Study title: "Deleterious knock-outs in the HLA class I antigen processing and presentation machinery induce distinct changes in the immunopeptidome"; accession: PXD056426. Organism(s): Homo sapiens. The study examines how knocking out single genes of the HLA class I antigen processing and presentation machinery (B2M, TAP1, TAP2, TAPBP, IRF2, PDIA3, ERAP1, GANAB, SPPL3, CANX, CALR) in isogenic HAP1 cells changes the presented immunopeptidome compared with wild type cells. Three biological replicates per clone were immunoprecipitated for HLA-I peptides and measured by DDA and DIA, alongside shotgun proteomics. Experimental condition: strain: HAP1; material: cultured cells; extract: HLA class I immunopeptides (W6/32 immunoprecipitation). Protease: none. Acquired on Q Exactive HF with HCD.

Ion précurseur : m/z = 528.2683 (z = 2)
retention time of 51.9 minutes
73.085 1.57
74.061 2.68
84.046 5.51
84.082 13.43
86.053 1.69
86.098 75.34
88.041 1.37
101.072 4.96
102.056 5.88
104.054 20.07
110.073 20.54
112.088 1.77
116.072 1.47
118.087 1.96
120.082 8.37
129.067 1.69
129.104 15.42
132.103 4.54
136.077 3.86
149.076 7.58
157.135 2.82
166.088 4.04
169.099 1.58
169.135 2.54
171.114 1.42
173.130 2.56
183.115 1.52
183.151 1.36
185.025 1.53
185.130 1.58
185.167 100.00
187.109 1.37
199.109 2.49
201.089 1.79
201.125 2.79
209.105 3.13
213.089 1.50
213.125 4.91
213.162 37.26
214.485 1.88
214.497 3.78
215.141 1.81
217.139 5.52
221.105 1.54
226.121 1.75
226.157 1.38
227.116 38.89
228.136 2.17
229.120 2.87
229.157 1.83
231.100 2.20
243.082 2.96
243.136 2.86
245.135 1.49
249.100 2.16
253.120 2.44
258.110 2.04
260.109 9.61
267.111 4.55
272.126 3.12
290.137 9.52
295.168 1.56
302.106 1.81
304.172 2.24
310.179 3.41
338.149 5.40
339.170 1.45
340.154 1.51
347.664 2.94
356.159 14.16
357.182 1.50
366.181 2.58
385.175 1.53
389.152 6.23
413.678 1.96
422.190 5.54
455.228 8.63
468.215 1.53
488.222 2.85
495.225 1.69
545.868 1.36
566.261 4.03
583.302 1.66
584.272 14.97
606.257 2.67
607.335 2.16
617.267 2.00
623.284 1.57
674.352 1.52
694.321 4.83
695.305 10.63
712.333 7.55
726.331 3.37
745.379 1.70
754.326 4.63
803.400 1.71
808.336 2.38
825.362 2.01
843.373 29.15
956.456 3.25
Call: VIMQEVEHA
Estimated probability: 99%
Elemental formula: C45H74N12O15S
Calculated mass: 1054.5117 Da
Error: +9.8 ppm
Bond coverage: 7 of 8
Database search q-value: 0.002
Protein: Prostate androgen-regulated mucin-like protein 1 (PARM1, Q6UWI2)
Location: 245-253
Species: Homo sapiens
Precursor neutral mass: 1054.522 Da
Fragment matches: imm. E-H2O 84.046 | imm. L/I 86.098 | imm. Q 101.072 | imm. E 102.056 | imm. M 104.054 | imm. H 110.073 | a2 185.167 | internal EV-CO 201.125 | y2-H2O 209.105 | b2 213.162 | internal IM-CO 217.139 | y2 227.116 | internal EV 229.120 | internal IM 245.135 | internal EH-H2O 249.100 | internal QE 258.110 | internal MQ 260.109 | internal EH 267.111 | y3-H2O 338.149 | internal QEV-H2O 339.170 | y6-H2O^2 347.664 | y3 356.159 | internal QEV 357.182 | internal VEH 366.181 | internal MQE 389.152 | y7-NH3^2 413.678 | y7^2 422.190 | y4 455.228 | internal MQEV 488.222 | internal EVEH 495.225 | y5-H2O 566.261 | b5-H2O 583.302 | y5 584.272 | y6-H2O 694.321 | y6-NH3 695.305 | y6 712.333 | y7-H2O 825.362 | y7 843.373 | y8 956.456